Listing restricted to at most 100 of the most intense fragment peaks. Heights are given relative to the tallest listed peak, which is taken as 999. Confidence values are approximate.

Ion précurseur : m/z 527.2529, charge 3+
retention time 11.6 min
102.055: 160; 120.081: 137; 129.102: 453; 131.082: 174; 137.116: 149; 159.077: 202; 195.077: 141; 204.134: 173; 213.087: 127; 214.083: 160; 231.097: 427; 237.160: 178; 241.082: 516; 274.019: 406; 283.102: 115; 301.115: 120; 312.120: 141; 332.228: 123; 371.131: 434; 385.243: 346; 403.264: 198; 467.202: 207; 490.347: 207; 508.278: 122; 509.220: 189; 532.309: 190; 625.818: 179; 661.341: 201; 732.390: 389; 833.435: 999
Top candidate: EEASGSSVTAEEAK[Carbamidomethyl]K
Match confidence: 0.60
Could also be: EEASGSSVTAEEAKK[Carbamidomethyl], probability 0.10
Positional isomers that this scan does not fully resolve.
Measured neutral mass: 1578.737 Da
Annotated peaks under the best match: 102.055 = a1, 129.102 = y1-18, 131.082 = internal-AS-28, 159.077 = internal-AS, 231.097 = a2, 241.082 = b2-18, 312.120 = b3-18, 332.228 = y2, 403.264 = y3, 532.309 = y4, 625.818 = y12^2, 661.341 = y5, 732.390 = y6, 833.435 = y7

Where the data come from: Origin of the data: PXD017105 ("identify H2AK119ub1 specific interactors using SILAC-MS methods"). The sample material stems from Homo sapiens. Conditions of this sample: strain: HEK293T; material: nuclear extract pull-down; extract: mononucleosome pull-down, in-gel digest; bait: H2AK119ub1 mononucleosome and unmodified H2A mononucleosome mixed. The protein sample was treated with trypsin for digestion. The instrument in this experiment was Q Exactive; ions were fragmented by HCD.